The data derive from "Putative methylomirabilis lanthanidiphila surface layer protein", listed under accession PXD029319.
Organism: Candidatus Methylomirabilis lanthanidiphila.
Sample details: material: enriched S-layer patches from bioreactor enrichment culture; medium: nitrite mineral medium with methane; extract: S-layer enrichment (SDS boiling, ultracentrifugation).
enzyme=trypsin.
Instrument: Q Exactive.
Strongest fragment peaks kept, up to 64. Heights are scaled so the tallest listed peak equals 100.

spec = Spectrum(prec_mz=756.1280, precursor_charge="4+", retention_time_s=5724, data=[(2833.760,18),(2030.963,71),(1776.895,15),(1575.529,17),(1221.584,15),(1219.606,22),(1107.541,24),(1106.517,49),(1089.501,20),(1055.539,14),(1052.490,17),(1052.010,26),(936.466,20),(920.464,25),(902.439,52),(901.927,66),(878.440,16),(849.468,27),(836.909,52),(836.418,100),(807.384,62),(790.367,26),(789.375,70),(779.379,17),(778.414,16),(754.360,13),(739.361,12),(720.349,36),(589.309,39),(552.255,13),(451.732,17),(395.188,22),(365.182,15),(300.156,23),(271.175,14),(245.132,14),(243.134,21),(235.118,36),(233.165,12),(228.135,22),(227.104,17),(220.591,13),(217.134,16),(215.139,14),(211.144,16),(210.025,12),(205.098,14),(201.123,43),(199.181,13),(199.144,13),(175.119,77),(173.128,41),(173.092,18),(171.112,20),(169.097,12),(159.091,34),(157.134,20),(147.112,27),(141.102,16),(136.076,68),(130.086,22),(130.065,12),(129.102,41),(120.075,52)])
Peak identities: [(836.42, "y14(2+)"), (175.12, "y1"), (2030.96, "y17"), (789.38, "b8-H2O"), (136.08, "imm Y"), (901.93, "y15(2+)"), (807.38, "b8"), (902.44, "b9-H2O"), (1106.52, "b11"), (201.12, "internal SI"), (173.13, "internal SI-CO"), (589.31, "b6"), (720.35, "b7"), (235.12, "b2"), (920.46, "b9"), (300.16, "internal IAD"), (395.19, "b8-H2O(2+)"), (1219.61, "b12"), (936.47, "y8"), (173.09, "internal AT"), (227.10, "internal PE"), (451.73, "b9-H2O(2+)"), (211.14, "internal PL"), (778.41, "y6"), (1221.58, "b23(2+)"), (271.18, "y2-NH3"), (245.13, "internal LM")]
Hits:
- HPSGPLMSIADLMGMEYVRSATPEYIR (99%)
Formula: C132H209N35O40S3
Theoretical neutral mass: 3020.4558 Da
Precursor error: +9.0 ppm
Explained intensity: 58%
Bond coverage: 13 of 26
Measured neutral mass: 3020.483 Da
Residues whose order the peaks leave open: H1-P2, S3-L6, G14-R19, S20-A21, T22-P23, E24-I26